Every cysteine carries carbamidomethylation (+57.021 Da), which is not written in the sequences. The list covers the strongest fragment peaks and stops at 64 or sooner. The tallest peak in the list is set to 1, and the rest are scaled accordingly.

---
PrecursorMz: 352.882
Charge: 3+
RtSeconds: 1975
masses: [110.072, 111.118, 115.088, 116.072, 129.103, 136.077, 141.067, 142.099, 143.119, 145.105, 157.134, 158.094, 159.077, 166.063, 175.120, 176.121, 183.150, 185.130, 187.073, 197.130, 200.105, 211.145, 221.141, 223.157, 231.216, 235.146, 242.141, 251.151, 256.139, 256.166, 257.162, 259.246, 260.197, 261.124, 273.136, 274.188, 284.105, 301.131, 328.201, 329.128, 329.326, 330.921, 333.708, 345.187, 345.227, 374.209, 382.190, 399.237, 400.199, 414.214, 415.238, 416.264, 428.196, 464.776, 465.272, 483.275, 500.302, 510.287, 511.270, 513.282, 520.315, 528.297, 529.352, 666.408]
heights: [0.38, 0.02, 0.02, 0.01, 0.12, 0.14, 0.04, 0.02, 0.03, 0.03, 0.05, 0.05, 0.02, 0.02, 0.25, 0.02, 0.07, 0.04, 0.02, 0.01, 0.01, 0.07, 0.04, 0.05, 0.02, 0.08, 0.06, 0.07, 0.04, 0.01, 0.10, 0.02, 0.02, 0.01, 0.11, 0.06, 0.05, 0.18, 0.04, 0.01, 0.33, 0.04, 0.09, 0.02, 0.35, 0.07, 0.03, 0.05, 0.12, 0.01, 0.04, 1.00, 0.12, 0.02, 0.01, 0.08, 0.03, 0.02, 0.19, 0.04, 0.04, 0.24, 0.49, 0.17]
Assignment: KVYHLAAVR (confident, 99%)
Elemental formula: C49H81N15O11; Matched intensity: 76%; Bond coverage: 8 of 8; From protein: Retinoblastoma-like protein 2 (RBL2, Q08999); Species: Homo sapiens; Measured neutral mass: 1055.624 Da
Fragment assignments: 110.072 is imm(H) | 136.077 is imm(Y) | 157.134 is int LA-CO | 158.094 is y1-NH3 | 175.120 is y1 | 185.130 is int LA | 211.145 is b2-NH3 | 223.157 is int HL-CO | 251.151 is int HL | 256.139 is b4-NH3^2 | 256.166 is int LAA | 257.162 is y2-NH3 | 273.136 is int YH-CO | 274.188 is y2 | 301.131 is int YH | 328.201 is y3-NH3 | 333.708 is y6^2 | 345.227 is y3 | 374.209 is b3-NH3 | 399.237 is y4-NH3 | 400.199 is int VYH | 414.214 is int YHL | 415.238 is y7^2 | 416.264 is y4 | 464.776 is y8^2 | 500.302 is a4 | 510.287 is b4-H2O | 511.270 is b4-NH3 | 513.282 is int VYHL | 528.297 is b4 | 529.352 is y5 | 666.408 is y6

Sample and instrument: This sample is of Homo sapiens origin. Proteins were subjected to digestion with trypsin. Spectra were acquired by HCD fragmentation.